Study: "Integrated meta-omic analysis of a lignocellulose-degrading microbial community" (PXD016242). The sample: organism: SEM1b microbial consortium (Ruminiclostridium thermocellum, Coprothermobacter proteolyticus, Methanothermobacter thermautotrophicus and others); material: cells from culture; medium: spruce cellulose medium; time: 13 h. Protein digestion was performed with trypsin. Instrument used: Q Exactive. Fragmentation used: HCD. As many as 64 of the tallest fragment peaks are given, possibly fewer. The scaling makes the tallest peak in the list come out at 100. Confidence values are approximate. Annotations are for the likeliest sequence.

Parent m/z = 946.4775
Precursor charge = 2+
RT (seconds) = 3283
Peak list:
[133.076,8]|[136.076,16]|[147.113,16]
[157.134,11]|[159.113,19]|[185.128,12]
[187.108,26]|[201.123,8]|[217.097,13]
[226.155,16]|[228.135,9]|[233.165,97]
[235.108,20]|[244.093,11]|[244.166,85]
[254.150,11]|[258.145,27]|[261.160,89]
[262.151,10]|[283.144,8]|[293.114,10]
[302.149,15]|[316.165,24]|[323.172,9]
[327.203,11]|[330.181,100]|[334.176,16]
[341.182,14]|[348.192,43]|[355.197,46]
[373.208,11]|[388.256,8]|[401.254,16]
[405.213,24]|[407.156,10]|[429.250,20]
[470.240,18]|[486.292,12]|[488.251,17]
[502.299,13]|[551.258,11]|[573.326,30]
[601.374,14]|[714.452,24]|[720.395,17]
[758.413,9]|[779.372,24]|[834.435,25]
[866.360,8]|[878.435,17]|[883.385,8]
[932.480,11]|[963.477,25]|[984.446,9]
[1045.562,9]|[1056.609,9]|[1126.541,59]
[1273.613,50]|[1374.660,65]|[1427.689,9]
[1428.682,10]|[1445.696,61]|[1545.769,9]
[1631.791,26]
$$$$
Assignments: 136.076 [Imm-Y], 147.113 [y1+], 159.113 [int. SV-CO], 187.108 [int. SV], 201.123 [int. SL], 217.097 [int. FS-H2O], 226.155 [y2-H2O+], 233.165 [a2+], 235.108 [int. FS], 244.093 [int. EN], 244.166 [y2+], 258.145 [int. SVA], 261.160 [b2+], 293.114 [int. YE], 316.165 [int. FSV-H2O], 330.181 [b3-H2O+], 334.176 [int. FSV], 348.192 [b3+], 355.197 [y3-H2O+], 373.208 [y3+], 405.213 [int. FSVA], 407.156 [int. YEN], 429.250 [b4-H2O+], 486.292 [y4+], 573.326 [y5+], 720.395 [y6+], 834.435 [y7+], 963.477 [y8+], 1126.541 [y9+], 1273.613 [y10+], 1374.660 [y11+], 1427.689 [y12-H2O+], 1428.682 [y12-H2O+ isotope], 1445.696 [y12+], 1631.791 [y14+]
Proposed peptide: IFSVATFYENFSLEPK (99%)
Monoisotopic mass: 1890.9404 Da | Explained intensity: 76% | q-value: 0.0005 | Source protein: NADH dehydrogenase (Ubiquinone) 24 kDa subunit (Cthe_0428, A3DCI7) | Location: 61-76 | Taxon: Acetivibrio thermocellus | Measured neutral mass: 1890.940 Da